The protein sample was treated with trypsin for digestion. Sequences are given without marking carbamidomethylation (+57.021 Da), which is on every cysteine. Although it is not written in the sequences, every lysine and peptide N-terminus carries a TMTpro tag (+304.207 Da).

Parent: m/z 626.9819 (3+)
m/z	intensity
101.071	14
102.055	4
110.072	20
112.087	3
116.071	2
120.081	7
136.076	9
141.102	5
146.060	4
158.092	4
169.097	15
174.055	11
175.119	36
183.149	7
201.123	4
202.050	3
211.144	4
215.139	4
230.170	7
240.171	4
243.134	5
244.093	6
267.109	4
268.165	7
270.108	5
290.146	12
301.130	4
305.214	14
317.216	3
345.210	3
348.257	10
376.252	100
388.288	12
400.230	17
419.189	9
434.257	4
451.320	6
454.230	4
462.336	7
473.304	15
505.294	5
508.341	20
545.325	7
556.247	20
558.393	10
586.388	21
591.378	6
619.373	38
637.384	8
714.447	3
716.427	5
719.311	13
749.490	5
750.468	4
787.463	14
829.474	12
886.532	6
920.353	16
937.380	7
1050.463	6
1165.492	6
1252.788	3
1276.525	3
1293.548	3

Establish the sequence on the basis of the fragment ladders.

The precursor m/z of 626.9819 at charge 3+ translates to a neutral mass of 1877.924 Da.

y series, read from the C-terminus, starting from water plus a proton (19.018):
y1 175.119: +156.101 = R
y2 290.146: +115.027 = D
y3 419.189: +129.043 = E
y4 556.247: +137.058 = H
y5 719.311: +163.064 = Y
y 937.380: +218.069 = a gap that could be A + M(+15.99), or M + S
y 1050.463: +113.083 = L/I
y 1165.492: +115.029 = D
y 1293.548: +128.056 = Q
The whole peptide (MH+) lies 585.38 above the last y ion, matching a stretch that the mass alone does not identify

The b-ion series, read from the N-terminus, with a start of 1.007 (one proton):
b1 376.252: +375.245 = A with the terminal +304.21
b2 473.304: +97.052 = P
b3 586.388: +113.084 = L/I
b4 714.447: +128.059 = Q
b5 829.474: +115.027 = D

That gives APLQDL[gap 218.069]YHEDR; these steps do not settle the rest. Leu and Ile weigh the same, so both are written L.

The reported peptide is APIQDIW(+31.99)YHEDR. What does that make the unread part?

- W(+31.99): calculated 218.069, observed 218.069
The peptide's calculated mass is 1877.923 Da.

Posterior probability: 90%
Labelled peaks:
101.07 imm. Q
102.06 imm. E
110.07 imm. H
112.09 imm. R-NH3
136.08 imm. Y
158.09 y1-NH3+
175.12 y1+
183.15 int(PI-CO)
211.14 int(PI)
244.09 int(QD)
267.11 int(HE)
290.15 y2+
301.13 int(YH)
305.21 cleaved tag
348.26 a1+
376.25 b1+
419.19 y3+
454.23 int(PIQD)
473.30 b2+
556.25 y4+
558.39 a3+
586.39 b3+
714.45 b4+
719.31 y5+
829.47 b5+
920.35 y6-NH3+
937.38 y6+
1050.46 y7+
1165.49 y8+
1276.53 y9-NH3+
1293.55 y9+